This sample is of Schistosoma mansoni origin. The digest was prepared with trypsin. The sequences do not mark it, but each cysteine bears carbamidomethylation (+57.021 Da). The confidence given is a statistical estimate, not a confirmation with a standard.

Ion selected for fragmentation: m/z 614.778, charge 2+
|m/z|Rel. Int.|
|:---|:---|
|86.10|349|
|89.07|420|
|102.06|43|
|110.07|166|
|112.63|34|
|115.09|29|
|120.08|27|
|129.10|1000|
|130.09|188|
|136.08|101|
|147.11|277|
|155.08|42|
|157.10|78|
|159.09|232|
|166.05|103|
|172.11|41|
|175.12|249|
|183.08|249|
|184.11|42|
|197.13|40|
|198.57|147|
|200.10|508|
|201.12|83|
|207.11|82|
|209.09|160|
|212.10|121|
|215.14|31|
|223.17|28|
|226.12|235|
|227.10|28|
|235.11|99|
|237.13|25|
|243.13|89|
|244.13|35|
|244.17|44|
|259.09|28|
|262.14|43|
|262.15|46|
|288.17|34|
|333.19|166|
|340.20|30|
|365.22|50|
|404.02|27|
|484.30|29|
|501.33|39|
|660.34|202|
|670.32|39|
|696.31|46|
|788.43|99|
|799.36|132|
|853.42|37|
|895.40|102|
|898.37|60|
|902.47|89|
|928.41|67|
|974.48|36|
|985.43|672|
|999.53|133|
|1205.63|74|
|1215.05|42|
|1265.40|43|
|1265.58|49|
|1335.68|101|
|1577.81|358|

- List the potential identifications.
  DKGEESSYWK
Confidence: firm

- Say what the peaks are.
  - y1-H2O, 129.10
- y8, 985.43
- y1, 147.11
- b2-H2O, 226.12
- W immonium, 159.09
- y1-NH3, 130.09
- y2, 333.19
- y6, 799.36
- Y immonium, 136.08
- y7, 928.41
- E immonium, 102.06
- y5, 670.32
- b2, 244.13
- b2-NH3, 227.10

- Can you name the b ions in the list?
  b2.

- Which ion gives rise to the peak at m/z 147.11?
  The peak at m/z 147.11 is the ion y1, which here means the last residue (K), charge 1+.

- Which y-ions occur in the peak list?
  y1, y2, y5, y6, y7 and y8.